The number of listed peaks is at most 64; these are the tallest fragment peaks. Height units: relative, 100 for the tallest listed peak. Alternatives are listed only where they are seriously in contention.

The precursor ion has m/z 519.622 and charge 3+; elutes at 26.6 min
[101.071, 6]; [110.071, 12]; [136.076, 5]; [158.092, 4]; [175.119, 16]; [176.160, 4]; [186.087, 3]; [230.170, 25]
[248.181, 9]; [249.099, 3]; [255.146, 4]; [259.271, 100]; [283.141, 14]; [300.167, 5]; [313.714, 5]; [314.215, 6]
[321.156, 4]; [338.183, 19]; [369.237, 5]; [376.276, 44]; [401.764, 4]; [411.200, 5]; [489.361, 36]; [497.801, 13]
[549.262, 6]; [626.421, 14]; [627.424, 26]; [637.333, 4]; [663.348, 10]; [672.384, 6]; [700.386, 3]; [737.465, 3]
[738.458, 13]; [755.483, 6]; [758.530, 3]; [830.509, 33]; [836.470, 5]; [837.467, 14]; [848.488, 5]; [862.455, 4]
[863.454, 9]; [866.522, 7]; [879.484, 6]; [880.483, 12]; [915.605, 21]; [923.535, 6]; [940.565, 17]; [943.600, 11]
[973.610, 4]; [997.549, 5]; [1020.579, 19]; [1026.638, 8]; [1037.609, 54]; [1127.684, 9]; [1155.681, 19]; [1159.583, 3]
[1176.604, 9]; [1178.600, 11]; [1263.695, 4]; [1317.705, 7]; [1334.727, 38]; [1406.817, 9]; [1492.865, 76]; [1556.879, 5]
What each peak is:
| m/z | ion |
|---|---|
| 175.12 | y1 +R |
| 338.18 | y2 +Y |
| 830.51 | b3 +[TMT6plex]-QK[TMT6plex]D |
| 943.60 | b4 +I |
| 158.09 | y1-17 |
| 321.16 | y2-17 |
| 663.35 | y5-64 |
| 1026.64 | b5-64 |
| 1155.68 | b6-64 |
| 915.61 | a4 |
| 101.07 | Q immonium |
| 136.08 | Y immonium |
| 230.17 | intact tag |
Proposed sequence: [TMT6plex]-QK[TMT6plex]DIM[Oxidation]EYR
Match probability: 90%
Modifications: a TMT 6/10/11-plex tag on the N-terminus, a TMT 6/10/11-plex tag on K2 and oxidation on M5; Molecular formula: C62[13C]8H115N15[15N]2O20S; Matched intensity: 21%; Backbone bonds with an ion: 4 of 7; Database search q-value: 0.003; From protein: Succinate--CoA ligase [ADP-forming] subunit beta (sucC, P80886); Position in protein: 226-233

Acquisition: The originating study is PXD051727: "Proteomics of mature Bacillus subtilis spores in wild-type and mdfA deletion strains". The sample analysed here came from Bacillus subtilis PY79. Sample conditions: strain: PY79; material: mature spores; extract: high pH reversed-phase peptide fraction; fraction: 3. The protein sample was treated with trypsin for digestion. The peptides were measured on Orbitrap Fusion.